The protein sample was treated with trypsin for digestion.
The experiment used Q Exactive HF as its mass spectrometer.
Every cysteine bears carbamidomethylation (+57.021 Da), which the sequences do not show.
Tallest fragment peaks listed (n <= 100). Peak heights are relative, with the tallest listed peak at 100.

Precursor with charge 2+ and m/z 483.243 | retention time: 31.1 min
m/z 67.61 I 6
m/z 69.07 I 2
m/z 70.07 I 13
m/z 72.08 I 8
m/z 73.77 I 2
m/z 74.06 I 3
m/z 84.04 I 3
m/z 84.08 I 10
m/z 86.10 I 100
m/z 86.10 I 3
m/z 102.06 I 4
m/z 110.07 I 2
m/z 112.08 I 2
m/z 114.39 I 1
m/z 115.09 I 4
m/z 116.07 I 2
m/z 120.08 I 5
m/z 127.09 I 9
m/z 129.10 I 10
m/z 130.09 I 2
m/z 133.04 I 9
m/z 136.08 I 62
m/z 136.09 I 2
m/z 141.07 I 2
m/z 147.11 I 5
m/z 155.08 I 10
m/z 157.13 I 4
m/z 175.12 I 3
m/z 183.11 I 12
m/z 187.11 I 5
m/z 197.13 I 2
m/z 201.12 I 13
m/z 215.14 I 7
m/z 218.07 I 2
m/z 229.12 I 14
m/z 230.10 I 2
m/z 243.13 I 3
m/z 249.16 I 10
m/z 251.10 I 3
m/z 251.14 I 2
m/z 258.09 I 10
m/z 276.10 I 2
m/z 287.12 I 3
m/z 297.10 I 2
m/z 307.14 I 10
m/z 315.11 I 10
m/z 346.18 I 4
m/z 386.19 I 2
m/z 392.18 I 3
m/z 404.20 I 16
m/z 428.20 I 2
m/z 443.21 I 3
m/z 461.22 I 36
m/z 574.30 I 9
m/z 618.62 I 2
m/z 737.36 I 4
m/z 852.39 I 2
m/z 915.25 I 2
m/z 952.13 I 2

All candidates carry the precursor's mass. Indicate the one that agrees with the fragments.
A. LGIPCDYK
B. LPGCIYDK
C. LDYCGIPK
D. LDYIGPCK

D. The matched b and y ions number 2 for A, 3 for B, 6 for C and 9 for D.

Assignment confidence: firm, 99%
Marked peaks:
70.07,Imm-P
84.08,Imm-K-NH3
86.10,Imm-L/I
127.09,int(GP-CO)
129.10,y1-H2O
130.09,y1-NH3
133.04,Imm-C(cam)
136.08,Imm-Y
147.11,y1
155.08,int(GP)
201.12,a2
229.12,b2
230.10,int(PC-CO)
258.09,int(PC)
307.14,y2
315.11,int(GPC)
386.19,y3-H2O
392.18,b3
404.20,y3
443.21,y4-H2O
461.22,y4
574.30,y5
737.36,y6
852.39,y7